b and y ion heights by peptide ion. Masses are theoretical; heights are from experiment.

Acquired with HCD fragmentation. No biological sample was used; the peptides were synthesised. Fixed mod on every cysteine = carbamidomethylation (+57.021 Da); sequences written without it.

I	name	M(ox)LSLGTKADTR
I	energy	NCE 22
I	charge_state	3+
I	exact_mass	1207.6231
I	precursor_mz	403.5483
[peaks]
  175.119(0.04) (y1+)
  231.619(0.02) (y4++)
  261.127(0.10) (b2+)
  276.167(0.66) (y2+)
  295.666(0.05) (y5++)
  346.190(0.04) (y6++)
  348.159(0.03) (b3+)
  374.207(0.01) (b7++)
  374.701(0.58) (y7++)
  391.194(0.08) (y3+)
  431.243(0.17) (y8++)
  462.231(0.21) (y4+)
  467.239(0.08) (b9++)
  474.759(1.00) (y9++)
  531.301(0.31) (y10++)
  590.326(0.03) (y5+)
  748.395(0.04) (y7+)

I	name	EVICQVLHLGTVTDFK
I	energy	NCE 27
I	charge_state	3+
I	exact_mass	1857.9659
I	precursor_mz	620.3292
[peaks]
  147.113(0.06) (y1+)
  229.118(0.26) (b2+)
  294.181(0.33) (y2+)
  342.202(0.02) (b3+)
  409.208(0.02) (y3+)
  490.255(0.01) (b8++)
  509.272(0.15) (y9++)
  510.256(0.07) (y4+)
  565.814(0.11) (y10++)
  609.324(0.04) (y5+)
  615.348(0.17) (y11++)
  679.377(0.25) (y12++)
  710.372(0.04) (y6+)
  729.360(0.01) (b6+)
  759.393(1.00) (y13++)
  767.393(0.18) (y7+)
  815.935(0.77) (y14++)
  865.469(0.03) (y15++)
  880.477(0.12) (y8+)
  1017.536(0.08) (y9+)
  1130.620(0.06) (y10+)
  1229.689(0.02) (y11+)
  1357.747(0.01) (y12+)

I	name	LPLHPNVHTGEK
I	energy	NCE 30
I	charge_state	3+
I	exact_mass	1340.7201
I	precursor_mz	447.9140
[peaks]
  147.113(0.16) (y1+)
  211.144(0.18) (b2+)
  276.155(0.02) (y2+)
  286.145(0.07) (y5++)
  324.228(0.01) (b3+)
  333.177(0.08) (y3+)
  335.680(0.01) (y6++)
  434.225(0.23) (y4+)
  441.227(0.56) (y8++)
  454.759(0.01) (b8++)
  461.287(0.05) (b4+)
  509.757(0.78) (y9++)
  566.299(0.16) (y10++)
  571.283(0.25) (y5+)
  598.315(0.03) (b11++)
  614.825(0.74) (y11++)
  670.352(0.07) (y6+)
  672.383(0.01) (b6+)
  771.451(0.03) (b7+)
  784.395(0.12) (y7+)
  881.448(1.00) (y8+)
  1018.506(0.05) (y9+)

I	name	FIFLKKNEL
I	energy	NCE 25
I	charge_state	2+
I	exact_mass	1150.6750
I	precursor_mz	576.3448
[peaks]
  132.102(0.21) (y1+)
  261.160(0.47) (b2+)
  375.187(0.02) (y3+)
  389.255(0.02) (b6++)
  408.228(0.20) (b3+)
  446.269(0.91) (y7++)
  446.276(0.91) (b7++)
  502.811(0.27) (y8++)
  503.282(0.16) (y4+)
  510.797(0.20) (b8++)
  521.312(0.05) (b4+)
  631.377(0.28) (y5+)
  744.461(0.27) (y6+)
  777.502(0.03) (b6+)
  891.530(1.00) (y7+)
  891.545(1.00) (b7+)
  1004.614(0.03) (y8+)